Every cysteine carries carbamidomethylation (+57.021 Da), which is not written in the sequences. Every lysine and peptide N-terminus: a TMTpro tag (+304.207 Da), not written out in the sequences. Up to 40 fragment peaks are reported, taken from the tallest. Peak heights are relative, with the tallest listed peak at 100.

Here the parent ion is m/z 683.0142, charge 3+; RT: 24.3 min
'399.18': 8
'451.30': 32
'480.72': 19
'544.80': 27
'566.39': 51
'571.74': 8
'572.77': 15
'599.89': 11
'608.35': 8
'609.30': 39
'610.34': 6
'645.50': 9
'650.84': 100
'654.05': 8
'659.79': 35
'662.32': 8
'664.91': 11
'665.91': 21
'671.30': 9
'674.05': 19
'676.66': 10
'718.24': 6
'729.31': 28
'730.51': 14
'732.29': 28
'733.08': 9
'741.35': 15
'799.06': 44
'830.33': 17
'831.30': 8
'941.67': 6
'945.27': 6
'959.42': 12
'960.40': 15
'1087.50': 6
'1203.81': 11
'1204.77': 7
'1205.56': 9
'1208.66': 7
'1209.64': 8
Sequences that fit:
1. PHEEYQETYDK [very strong, 99%]
Modifications: only the fixed ones
Explained intensity: 64%
From protein: H/ACA ribonucleoprotein complex subunit 2 (Nhp2, Q9CRB2)
Residues: 131-141
Organism: Mus musculus
Precursor neutral mass: 2046.021 Da
Assigned peaks:
* 451.30 = y1
* 566.39 = y2
* 729.31 = y3
* 830.33 = y4
* 959.42 = y5
* 1087.50 = y6
* 399.18 = b4^2
* 960.40 = b5
* 609.30 = b7^2
* 659.79 = b8^2
* 741.35 = b9^2
* 799.06 = b10^2
* 650.84 = b8-H2O^2
* 732.29 = b9-H2O^2
* 480.72 = b5^2 or y5^2
* 831.30 = y4+i

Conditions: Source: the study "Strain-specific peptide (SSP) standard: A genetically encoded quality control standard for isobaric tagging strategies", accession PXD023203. The sample material stems from Mus musculus. Recorded for this sample: material: liver; mixed channels: liver from 8 mouse strains (129S1/SvImJ, A/J, C57BL/6J, CAST/EiJ, NOD/ShiLtJ, NZO/HlLtJ, PWK/PhJ, WSB/EiJ). Proteolytic enzyme: trypsin. Instrument and fragmentation method: Orbitrap Eclipse, CID. The fragment scans are low resolution (about ±0.5 m/z).